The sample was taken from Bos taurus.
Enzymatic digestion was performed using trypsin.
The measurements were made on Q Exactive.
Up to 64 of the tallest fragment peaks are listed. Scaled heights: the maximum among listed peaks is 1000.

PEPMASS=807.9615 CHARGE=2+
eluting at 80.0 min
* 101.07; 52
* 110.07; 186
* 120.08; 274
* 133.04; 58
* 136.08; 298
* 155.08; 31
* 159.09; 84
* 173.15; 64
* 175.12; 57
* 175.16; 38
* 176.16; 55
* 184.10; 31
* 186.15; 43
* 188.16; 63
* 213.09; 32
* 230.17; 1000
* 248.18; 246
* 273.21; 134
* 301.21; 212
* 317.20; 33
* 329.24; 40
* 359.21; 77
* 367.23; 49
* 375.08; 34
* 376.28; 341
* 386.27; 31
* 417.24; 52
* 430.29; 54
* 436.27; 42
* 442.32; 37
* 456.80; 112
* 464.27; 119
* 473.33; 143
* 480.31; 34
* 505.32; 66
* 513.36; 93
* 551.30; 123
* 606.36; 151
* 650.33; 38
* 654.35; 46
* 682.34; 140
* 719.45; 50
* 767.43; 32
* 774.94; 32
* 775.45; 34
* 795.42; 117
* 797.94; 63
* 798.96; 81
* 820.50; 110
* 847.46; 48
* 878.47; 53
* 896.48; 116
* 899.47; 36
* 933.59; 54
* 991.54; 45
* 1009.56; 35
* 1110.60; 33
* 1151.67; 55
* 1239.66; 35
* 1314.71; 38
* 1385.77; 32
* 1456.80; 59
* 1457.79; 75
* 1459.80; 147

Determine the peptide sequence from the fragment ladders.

The neutral mass is 1613.908 Da for the 2+ precursor at m/z 807.9615.

For the y series, read from the C-terminus and start from water plus a proton (19.018):
y1 376.28: +357.26 = K(+229.16)
y2 505.32: +129.04 = E
y3 606.36: +101.04 = T
y4 719.45: +113.09 = L/I
y5 820.50: +101.05 = T
y6 933.59: +113.09 = L/I
y8 1151.67: +218.08 = tentatively A + M(+15.99), or M + S, order unknown
y9 1314.71: +163.04 = Y
Intact peptide (MH+) less the final y ion: 300.21 = A with the terminal +229.16

Here is the b series, read from the N-terminus and starting from a proton (1.007):
b1 301.21: +300.20 = A with the terminal +229.16
b2 464.27: +163.06 = Y
b3 551.30: +87.03 = S
b4 682.34: +131.04 = M
b5 795.42: +113.08 = L/I
b6 896.48: +101.06 = T
b7 1009.56: +113.08 = L/I
b8 1110.60: +101.04 = T
b9 1239.66: +129.06 = E
Gap between the last b ion and the whole peptide (MH+, less water): 357.25 = K(+229.16)

For the matched peptide, [+229.1629]-AYSMLTITEK[+229.1629], the calculated mass is 1613.910 Da. The steps do not tell L from I, so the letters chosen there are not shown by the ladders.

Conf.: 0.99
Fragment annotation: 376.28 [y1] | 505.32 [y2] | 606.36 [y3] | 719.45 [y4] | 820.50 [y5] | 933.59 [y6] | 1151.67 [y8] | 1314.71 [y9] | 301.21 [b1] | 464.27 [b2] | 551.30 [b3] | 682.34 [b4] | 795.42 [b5] | 896.48 [b6] | 1009.56 [b7] | 1110.60 [b8] | 1239.66 [b9] | 878.47 [b6-H2O] | 991.54 [b7-H2O] | 273.21 [a1] | 436.27 [a2] | 654.35 [a4] | 767.43 [a5] | 798.96 [precursor-H2O²⁺] | 136.08 [imm Y] | 230.17 [whole tag]